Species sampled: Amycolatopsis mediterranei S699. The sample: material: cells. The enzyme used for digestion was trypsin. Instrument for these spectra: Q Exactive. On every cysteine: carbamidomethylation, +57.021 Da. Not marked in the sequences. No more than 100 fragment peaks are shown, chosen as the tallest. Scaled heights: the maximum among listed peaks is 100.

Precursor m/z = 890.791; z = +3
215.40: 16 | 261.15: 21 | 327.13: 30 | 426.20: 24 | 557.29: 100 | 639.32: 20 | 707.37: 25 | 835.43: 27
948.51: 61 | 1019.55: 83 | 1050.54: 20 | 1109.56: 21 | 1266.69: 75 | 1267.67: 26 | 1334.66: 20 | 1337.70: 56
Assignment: ILM[+15.9949]HQPSAGVGGTASDIAIQADLFNK
Match confidence: 0.90
Mods: oxidation on M3
Chemical formula: C116H188N32O38S
Calculated monoisotopic mass: 2669.3483 Da
Bond coverage: 8 of 25
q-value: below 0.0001
Protein match: ATP-dependent Clp protease proteolytic subunit (clpP, A0A9R0UC01)
Residues: 121-146
Organism: Amycolatopsis mediterranei
Precursor neutral mass: 2669.351 Da
Interpreted peaks:
261.15  y(2)
639.32  b(5)
707.37  y(6)
835.43  y(7)
948.51  y(8)
1019.55  y(9)
1050.54  b(10)
1334.66  y(12)